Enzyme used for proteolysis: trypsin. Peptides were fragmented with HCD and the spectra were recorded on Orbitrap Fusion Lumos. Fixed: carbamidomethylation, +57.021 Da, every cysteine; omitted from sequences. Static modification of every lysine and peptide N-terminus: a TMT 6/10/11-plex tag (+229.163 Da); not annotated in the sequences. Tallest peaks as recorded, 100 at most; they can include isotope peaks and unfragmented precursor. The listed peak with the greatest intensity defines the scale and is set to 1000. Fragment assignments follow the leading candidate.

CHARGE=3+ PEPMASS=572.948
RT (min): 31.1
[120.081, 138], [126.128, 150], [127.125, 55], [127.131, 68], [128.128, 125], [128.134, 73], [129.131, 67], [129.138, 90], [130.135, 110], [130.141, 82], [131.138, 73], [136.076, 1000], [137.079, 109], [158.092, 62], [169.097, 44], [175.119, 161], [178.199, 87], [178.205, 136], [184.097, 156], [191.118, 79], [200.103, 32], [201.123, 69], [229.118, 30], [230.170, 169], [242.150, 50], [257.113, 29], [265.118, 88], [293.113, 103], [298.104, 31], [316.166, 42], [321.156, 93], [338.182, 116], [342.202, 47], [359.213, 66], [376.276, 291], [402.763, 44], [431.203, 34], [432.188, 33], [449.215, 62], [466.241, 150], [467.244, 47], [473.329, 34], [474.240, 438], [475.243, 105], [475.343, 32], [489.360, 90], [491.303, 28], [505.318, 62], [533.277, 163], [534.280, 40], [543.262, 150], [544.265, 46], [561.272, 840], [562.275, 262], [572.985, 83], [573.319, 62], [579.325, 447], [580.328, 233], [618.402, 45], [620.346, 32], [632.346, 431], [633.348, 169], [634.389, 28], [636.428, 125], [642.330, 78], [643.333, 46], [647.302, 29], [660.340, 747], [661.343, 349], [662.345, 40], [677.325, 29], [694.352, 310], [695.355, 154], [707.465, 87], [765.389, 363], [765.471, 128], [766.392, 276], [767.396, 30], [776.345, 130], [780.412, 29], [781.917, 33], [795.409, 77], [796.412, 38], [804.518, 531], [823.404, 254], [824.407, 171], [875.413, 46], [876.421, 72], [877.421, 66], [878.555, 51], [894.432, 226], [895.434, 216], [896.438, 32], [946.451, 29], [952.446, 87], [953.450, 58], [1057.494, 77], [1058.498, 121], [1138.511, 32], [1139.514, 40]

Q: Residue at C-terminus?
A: Residue: arginine (R).

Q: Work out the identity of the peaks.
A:
| m/z | ion |
|---|---|
| 126.128 | reporter ion |
| 127.125 | reporter ion |
| 127.131 | reporter ion |
| 128.128 | reporter ion |
| 128.134 | reporter ion |
| 129.131 | reporter ion |
| 129.138 | reporter ion |
| 130.135 | reporter ion |
| 130.141 | reporter ion |
| 131.138 | reporter ion |
| 136.076 | immonium Y |
| 137.079 | immonium Y isotope |
| 158.092 | y1-17 |
| 175.119 | y1 |
| 201.123 | internal DL-28 |
| 229.118 | internal DL |
| 230.170 | whole tag |
| 242.150 | internal LQ |
| 265.118 | internal YE-28 |
| 293.113 | internal YE |
| 321.156 | y2-17 |
| 338.182 | y2 |
| 359.213 | b1 |
| 449.215 | y3-17 |
| 466.241 | y3 |
| 467.244 | y3 isotope |
| 474.240 | b2 |
| 475.243 | b2 isotope |
| 533.277 | a3 |
| 534.280 | a3 isotope |
| 543.262 | b3-18 |
| 544.265 | b3-18 isotope |
| 561.272 | b3 |
| 562.275 | b3 isotope |
| 579.325 | y4 |
| 580.328 | y4 isotope |
| 632.346 | a4 |
| 633.348 | a4 isotope |
| 642.330 | b4-18 |
| 643.333 | b4-18 isotope |
| 660.340 | b4 |
| 661.343 | b4 isotope |
| 662.345 | b4 2nd isotope |
| 677.325 | y5-17 |
| 694.352 | y5 |
| 695.355 | y5 isotope |
| 765.389 | y6 |
| 766.392 | y6 isotope |
| 767.396 | y6 2nd isotope |
| 795.409 | a5 |
| 796.412 | a5 isotope |
| 823.404 | b5 |
| 824.407 | b5 isotope |
| 876.421 | y7-18 |
| 877.421 | y7-18 isotope |
| 894.432 | y7 |
| 895.434 | y7 isotope |
| 896.438 | y7 2nd isotope |
| 952.446 | b6 |
| 953.450 | b6 isotope |
| 1057.494 | y8 |
| 1138.511 | b8 |
| 1139.514 | b8 isotope |

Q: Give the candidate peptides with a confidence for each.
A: EDSVYEADLQYR, secure

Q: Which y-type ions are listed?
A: y1, y2, y3, y4, y5, y6, y7 and y8.